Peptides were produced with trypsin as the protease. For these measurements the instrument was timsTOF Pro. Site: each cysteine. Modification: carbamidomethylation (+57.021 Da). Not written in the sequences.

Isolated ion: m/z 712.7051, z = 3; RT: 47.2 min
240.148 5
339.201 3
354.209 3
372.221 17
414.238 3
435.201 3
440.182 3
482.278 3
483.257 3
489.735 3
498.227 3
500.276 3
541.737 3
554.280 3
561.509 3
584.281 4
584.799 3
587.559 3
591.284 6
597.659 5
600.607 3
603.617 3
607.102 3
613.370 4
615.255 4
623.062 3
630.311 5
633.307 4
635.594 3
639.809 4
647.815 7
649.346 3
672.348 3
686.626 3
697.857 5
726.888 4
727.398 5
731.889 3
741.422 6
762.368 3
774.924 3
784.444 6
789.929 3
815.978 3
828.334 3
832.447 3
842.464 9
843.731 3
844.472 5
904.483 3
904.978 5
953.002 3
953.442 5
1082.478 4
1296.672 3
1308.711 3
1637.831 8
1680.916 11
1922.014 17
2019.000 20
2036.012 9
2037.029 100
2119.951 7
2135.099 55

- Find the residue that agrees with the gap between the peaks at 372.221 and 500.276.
  Gap 128.055: glutamine (Q), residue mass 128.059.

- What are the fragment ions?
  y3	372.221
y4	500.276
y5	613.370
y6	741.422
y7	842.464
y11	1296.672
y12²⁺	726.888
y15²⁺	904.483
y17	1922.014
y18	2037.029
b11²⁺	591.284
b12²⁺	647.815
b14²⁺	762.368
y3-H2O	354.209
y4-NH3	483.257
y13-NH3²⁺	774.924
y17-NH3²⁺	953.002
y18-H2O	2019.000
b5-NH3	440.182
internal-IQP	339.201
internal-RPDE	498.227
y15²⁺ isotope	904.978

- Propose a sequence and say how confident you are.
  VDGGQNLRPDEITQIQPQK, very strong

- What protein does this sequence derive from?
  Integrin beta (LOC113045364, A0A6P6JPH0, Carassius auratus), residues 94 to 112; number of other genes with the same peptide: 1.

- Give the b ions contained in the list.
  b11, b12 and b14.

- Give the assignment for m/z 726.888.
  The ion y12²⁺ gives the peak at m/z 726.888; it corresponds to the last 12 residues (RPDEITQIQPQK), charge 2+.

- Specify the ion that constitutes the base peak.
  m/z 2037.029 = y18; the last 18 residues (DGGQNLRPDEITQIQPQK), charge 1+.